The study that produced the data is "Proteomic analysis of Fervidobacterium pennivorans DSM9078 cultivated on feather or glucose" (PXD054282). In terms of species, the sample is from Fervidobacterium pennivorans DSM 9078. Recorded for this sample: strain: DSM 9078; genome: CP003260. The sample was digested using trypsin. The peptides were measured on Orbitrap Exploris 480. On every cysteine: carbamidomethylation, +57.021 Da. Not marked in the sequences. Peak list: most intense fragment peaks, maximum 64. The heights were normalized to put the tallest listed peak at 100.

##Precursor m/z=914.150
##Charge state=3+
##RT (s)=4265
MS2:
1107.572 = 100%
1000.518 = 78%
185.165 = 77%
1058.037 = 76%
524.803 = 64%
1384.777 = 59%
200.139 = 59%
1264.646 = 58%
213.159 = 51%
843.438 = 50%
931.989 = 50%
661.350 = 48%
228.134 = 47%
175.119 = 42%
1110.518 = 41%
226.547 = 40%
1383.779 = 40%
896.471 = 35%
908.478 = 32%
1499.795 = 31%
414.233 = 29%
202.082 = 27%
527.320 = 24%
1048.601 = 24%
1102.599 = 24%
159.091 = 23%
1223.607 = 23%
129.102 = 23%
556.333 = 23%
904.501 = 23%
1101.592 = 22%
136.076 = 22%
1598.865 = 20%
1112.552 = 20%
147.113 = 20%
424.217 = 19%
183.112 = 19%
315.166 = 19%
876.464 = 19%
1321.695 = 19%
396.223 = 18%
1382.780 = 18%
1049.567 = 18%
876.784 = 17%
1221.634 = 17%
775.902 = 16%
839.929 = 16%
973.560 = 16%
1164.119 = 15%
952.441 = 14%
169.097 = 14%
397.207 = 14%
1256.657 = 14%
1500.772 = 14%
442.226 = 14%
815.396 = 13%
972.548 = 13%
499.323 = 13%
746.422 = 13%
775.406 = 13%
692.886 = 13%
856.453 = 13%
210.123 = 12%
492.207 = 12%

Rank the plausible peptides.
- LVSNIVDHAIELDASDIHIEPQRR 99%

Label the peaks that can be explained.
1107.572 y19++, 1000.518 y17++, 185.165 a2, 1058.037 y18++, 524.803 y8++, 200.139 internal NI-CO, 1264.646 y22++, 213.159 b2, 843.438 y22+++, 931.989 y16++, 661.350 y11++, 228.134 internal NI, 175.119 y1, 896.471 y15++, 908.478 precursor-NH3+++, 414.233 b4, 202.082 internal SN, 527.320 b5, 1048.601 y8, 556.333 y4, 315.166 internal SNI, 1321.695 y11, 396.223 b4-H2O, 775.902 y13++ isotope, 839.929 y14++, 397.207 b4-NH3, 442.226 internal NIVD, 499.323 a5, 775.406 y13++